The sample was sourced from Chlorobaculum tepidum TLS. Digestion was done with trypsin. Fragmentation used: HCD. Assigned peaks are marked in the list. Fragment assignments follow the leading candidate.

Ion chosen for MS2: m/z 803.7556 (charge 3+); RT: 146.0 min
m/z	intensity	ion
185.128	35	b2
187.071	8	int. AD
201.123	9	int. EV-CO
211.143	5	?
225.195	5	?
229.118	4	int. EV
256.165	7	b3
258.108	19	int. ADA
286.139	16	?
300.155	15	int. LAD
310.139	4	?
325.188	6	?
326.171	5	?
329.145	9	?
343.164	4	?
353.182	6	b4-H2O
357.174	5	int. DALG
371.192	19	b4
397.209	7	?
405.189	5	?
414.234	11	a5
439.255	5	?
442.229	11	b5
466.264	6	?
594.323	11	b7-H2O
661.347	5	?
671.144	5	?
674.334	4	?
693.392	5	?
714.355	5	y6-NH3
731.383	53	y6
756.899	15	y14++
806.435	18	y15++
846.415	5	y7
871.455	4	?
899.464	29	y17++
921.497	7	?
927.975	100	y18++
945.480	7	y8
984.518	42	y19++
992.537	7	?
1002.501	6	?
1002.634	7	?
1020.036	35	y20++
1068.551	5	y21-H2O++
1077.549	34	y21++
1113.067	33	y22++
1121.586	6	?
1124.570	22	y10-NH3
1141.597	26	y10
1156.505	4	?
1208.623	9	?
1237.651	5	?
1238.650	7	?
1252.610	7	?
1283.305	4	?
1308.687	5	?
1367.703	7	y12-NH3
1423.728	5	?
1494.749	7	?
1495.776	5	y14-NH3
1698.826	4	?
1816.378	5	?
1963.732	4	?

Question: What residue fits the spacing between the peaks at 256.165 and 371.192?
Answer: The interval measures 115.027 and matches aspartate (D), residue mass 115.027.

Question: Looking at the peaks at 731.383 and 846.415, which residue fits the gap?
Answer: The peaks are 115.032 apart, matching aspartate (D) with residue mass 115.027.

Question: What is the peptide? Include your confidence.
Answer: ALADALGGEVGASRPVVDAGWLER
Match confidence: 99%
Probably co-isolated: GIDLSEADLVGATFAK (2+, m/z 803.92): b3 286.139, y4 466.264, y7 693.392, y9 921.497, y10 992.537, y11 1121.586